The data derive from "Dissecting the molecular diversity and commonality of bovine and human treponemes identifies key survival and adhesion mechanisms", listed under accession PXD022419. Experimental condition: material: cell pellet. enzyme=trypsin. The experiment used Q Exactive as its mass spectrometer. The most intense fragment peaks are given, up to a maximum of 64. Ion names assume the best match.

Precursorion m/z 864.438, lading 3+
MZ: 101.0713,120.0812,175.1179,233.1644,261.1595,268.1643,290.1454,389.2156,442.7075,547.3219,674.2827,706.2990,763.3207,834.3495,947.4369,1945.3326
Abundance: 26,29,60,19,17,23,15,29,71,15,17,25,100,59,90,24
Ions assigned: 101.0713 = immonium Q, 120.0812 = immonium F, 175.1179 = y1, 233.1644 = a2, 261.1595 = b2, 268.1643 = internal-PLG, 290.1454 = y2, 389.2156 = b3, 706.2990 = y6, 763.3207 = y7, 834.3495 = y8, 947.4369 = y9
Proposed peptide: FLQAPYSDQTPLGLLLAGGTEEDR
Probability correct: 90%
Calculated mass: 2590.2915 Da
Bonds covered: 8 of 23
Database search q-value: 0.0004
Protein: Hexokinase (HMPREF9195_01356, A0AA87TEV2)
Measured neutral mass: 2590.292 Da